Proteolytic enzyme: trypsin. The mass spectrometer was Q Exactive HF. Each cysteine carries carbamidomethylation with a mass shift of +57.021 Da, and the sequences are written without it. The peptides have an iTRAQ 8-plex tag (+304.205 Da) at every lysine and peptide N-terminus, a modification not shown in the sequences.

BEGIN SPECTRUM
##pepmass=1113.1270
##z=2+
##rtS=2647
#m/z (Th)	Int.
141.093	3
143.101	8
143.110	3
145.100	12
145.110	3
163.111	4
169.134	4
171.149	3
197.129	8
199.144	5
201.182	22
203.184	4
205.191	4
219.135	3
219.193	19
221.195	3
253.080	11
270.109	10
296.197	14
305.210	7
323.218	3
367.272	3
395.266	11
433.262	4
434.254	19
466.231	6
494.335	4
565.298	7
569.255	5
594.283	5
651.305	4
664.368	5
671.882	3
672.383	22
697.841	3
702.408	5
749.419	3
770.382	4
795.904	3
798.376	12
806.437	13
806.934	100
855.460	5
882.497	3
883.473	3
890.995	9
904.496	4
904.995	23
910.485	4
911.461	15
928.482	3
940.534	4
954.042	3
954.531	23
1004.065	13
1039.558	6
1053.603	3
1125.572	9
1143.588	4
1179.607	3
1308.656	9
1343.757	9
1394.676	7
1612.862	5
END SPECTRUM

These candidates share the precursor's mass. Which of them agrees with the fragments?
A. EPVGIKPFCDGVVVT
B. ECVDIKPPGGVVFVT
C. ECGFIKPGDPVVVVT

ECGFIKPGDPVVVVT, candidate C. The counts of b and y ions that match are 6 for A, 5 for B and 16 for C.

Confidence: high
Peaks accounted for:
806.934: b(9)(2+)
954.531: b(12)(2+)
904.995: b(11)(2+)
434.254: b(1)
911.461: b(5)
296.197: int PVV
1004.065: b(13)(2+)
798.376: b(4)
395.266: int PVVV
270.109: int PGD
1343.757: b(6)
197.129: int PV
565.298: int PGDPVV
466.231: int PGDPV
1612.862: b(9)
855.460: b(10)(2+)
594.283: b(2)
702.408: int KPGD
199.144: int VV
770.382: a(4)
494.335: int PVVVV
169.134: int PV-CO
651.305: b(3)
749.419: b(8)(2+)
219.135: y(2)
882.497: y(9)
171.149: int VV-CO
1053.603: b(14)(2+)